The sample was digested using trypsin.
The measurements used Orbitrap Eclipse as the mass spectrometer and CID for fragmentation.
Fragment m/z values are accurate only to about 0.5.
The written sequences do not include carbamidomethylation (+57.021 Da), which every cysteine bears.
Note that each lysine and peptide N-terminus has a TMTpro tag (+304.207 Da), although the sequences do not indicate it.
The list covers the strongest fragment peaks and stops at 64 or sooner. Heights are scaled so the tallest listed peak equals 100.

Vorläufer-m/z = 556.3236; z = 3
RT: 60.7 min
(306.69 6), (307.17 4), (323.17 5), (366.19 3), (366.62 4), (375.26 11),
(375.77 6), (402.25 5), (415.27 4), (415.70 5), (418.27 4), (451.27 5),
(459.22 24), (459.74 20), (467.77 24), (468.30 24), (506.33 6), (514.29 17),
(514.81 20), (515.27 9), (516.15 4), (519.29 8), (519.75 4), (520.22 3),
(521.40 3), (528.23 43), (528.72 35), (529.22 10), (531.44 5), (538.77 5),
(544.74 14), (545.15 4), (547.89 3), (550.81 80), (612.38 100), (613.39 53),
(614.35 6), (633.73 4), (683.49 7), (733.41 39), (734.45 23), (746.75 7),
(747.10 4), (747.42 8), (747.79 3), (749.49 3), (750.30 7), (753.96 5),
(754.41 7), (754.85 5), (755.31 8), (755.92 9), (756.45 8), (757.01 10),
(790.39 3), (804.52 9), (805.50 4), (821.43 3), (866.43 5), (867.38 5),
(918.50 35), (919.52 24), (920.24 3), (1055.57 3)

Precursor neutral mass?
Mass (neutral) 1665.949 Da, computed as (m/z − 1.00728) × 3.

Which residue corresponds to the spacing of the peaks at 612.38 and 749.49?
Between the peaks lies a gap of 137.11, matching histidine (H), for which the residue mass is 137.06.

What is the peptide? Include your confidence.
ILSDANHPLVQR (99%)

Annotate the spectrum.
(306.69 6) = unknown, (307.17 4) = unknown, (323.17 5) = unknown, (366.19 3) = unknown, (366.62 4) = unknown, (375.26 11) = y6(2+),
(375.77 6) = unknown, (402.25 5) = y3, (415.27 4) = unknown, (415.70 5) = unknown, (418.27 4) = b1, (451.27 5) = unknown,
(459.22 24) = unknown, (459.74 20) = b6(2+), (467.77 24) = y8(2+), (468.30 24) = unknown, (506.33 6) = unknown, (514.29 17) = unknown,
(514.81 20) = unknown, (515.27 9) = y4, (516.15 4) = unknown, (519.29 8) = unknown, (519.75 4) = unknown, (520.22 3) = unknown,
(521.40 3) = unknown, (528.23 43) = b7(2+), (528.72 35) = unknown, (529.22 10) = unknown, (531.44 5) = b2, (538.77 5) = unknown,
(544.74 14) = unknown, (545.15 4) = unknown, (547.89 3) = unknown, (550.81 80) = unknown, (612.38 100) = y5, (613.39 53) = y5 isotope,
(614.35 6) = unknown, (633.73 4) = unknown, (683.49 7) = unknown, (733.41 39) = b4, (734.45 23) = b4 isotope, (746.75 7) = unknown,
(747.10 4) = unknown, (747.42 8) = b11(2+), (747.79 3) = unknown, (749.49 3) = y6, (750.30 7) = unknown, (753.96 5) = unknown,
(754.41 7) = unknown, (754.85 5) = unknown, (755.31 8) = unknown, (755.92 9) = unknown, (756.45 8) = unknown, (757.01 10) = unknown,
(790.39 3) = unknown, (804.52 9) = b5, (805.50 4) = b5 isotope, (821.43 3) = unknown, (866.43 5) = unknown, (867.38 5) = unknown,
(918.50 35) = b6, (919.52 24) = b6 isotope, (920.24 3) = unknown, (1055.57 3) = b7

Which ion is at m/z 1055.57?
The ion observed at m/z 1055.57 is b7. It represents the first 7 residues (ILSDANH), charge 1+.